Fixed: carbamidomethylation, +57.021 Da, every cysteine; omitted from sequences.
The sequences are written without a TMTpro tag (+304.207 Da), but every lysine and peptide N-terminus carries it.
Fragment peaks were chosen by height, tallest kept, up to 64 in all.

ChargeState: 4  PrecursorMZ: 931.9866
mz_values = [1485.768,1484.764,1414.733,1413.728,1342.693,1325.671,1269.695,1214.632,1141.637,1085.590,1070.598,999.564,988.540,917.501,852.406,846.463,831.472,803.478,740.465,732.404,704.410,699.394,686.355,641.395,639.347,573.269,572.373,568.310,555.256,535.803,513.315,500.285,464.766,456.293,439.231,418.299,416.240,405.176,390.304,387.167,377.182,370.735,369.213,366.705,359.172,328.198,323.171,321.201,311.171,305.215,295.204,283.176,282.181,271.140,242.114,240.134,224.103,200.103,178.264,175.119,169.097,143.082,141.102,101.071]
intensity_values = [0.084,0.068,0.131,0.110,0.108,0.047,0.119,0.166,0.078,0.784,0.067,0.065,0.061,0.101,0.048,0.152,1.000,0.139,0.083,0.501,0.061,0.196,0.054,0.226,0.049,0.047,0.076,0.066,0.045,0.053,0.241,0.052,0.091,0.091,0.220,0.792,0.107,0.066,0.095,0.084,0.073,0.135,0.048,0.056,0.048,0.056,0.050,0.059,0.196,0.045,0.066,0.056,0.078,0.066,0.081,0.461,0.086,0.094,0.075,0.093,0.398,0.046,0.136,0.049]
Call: LPGCVPAAAQPGSYPALSAQAAQEPAAFWGPLAR
Probability correct: 99%
Runners-up: nothing close
Modified residues: only the fixed ones; Monoisotopic mass: 3723.9156 Da; Error: +0.4 ppm; Matched intensity: 83%; Bonds covered: 20 of 33; Source protein: Acetyl-coenzyme A synthetase 2-like, mitochondrial (Acss1, Q99NB1); Protein's organism: Mus musculus; Order taken from the database: P2-G3, P6-A7, P11-Q20, P31-A33
Annotation: 175.119 [y1+], 456.293 [y4+], 513.315 [y5+], 699.394 [y6+], 846.463 [y7+], 917.501 [y8+], 988.540 [y9+], 1085.590 [y10+], 1214.632 [y11+], 1342.693 [y12+], 1413.728 [y13+], 1484.764 [y14+], 418.299 [b1+], 572.373 [b3+], 732.404 [b4+], 831.472 [b5+], 999.564 [b7+], 1070.598 [b8+], 1141.637 [b9+], 1269.695 [b10+], 1325.671 [y12-NH3+], 390.304 [a1+], 704.410 [a4+], 803.478 [a5+], 141.102 [internal-PA-CO], 143.082 [internal-AA], 169.097 [internal-PA], 200.103 [internal-AQ], 224.103 [internal-PGS-H2O], 240.134 [internal-PAA], 242.114 [internal-PGS], 271.140 [internal-AAQ], 282.181 [internal-PAL], 311.171 [internal-PAAA], 369.213 [internal-PALS], 405.176 [internal-PGSY], 439.231 [internal-PAAAQ], 568.310 [internal-PALSAQ], 573.269 [internal-PGSYPA], 101.071 [immonium Q], 305.215 [cleaved tag], 1414.733 [y13+ M+1], 1485.768 [y14+ M+1]

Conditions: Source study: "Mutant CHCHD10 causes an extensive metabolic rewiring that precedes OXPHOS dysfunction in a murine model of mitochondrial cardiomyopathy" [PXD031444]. In terms of species, the sample is from Mus musculus. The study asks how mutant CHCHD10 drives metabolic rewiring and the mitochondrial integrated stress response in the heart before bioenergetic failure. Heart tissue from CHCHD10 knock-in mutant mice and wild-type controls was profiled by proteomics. Conditions of this sample: material: heart. Digestion: trypsin. The instrument was Orbitrap Fusion Lumos, and the fragmentation method was HCD.